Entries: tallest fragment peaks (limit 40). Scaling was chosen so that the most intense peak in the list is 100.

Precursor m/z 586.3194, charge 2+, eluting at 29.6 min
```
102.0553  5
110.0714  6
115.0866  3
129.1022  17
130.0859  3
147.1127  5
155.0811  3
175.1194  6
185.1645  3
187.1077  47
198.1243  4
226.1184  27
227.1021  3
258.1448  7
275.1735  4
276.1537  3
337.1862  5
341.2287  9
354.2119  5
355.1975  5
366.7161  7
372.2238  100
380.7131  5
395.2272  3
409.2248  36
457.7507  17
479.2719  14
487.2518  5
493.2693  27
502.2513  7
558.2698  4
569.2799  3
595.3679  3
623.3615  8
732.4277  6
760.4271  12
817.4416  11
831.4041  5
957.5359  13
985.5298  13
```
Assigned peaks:
  187.11 y2
  258.14 y3
  355.20 y4
  831.40 y9
  341.23 b3
  623.36 b6
  760.43 b7
  380.71 b7^2
  817.44 b8
  409.22 b8^2
  457.75 b9^2
  985.53 b10
  493.27 b10^2
  337.19 y4-H2O
  595.37 a6
  732.43 a7
  957.54 a10
  155.08 internal-PG
  226.12 internal-GPA
  110.07 imm. H
Top hit: ALRPGQHGPAPA
Confidence: 99%
Error: -1.3 ppm; Share of listed intensity explained: 56%; Bonds covered: 6 of 11; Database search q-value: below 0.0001; Source protein: 11-beta-hydroxysteroid dehydrogenase type 2 (Hsd11b2, P51661); Protein's organism: Mus musculus; Residues the ladder does not order: A1-R3, P4-Q6, P11-A12

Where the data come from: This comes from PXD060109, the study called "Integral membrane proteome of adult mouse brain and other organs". The origin of the sample is Mus musculus. Recorded for this sample: genotype: wild type; material: kidney; extract: integral membrane fraction (carbonate-extracted); time: adult. The sample was digested using trypsin.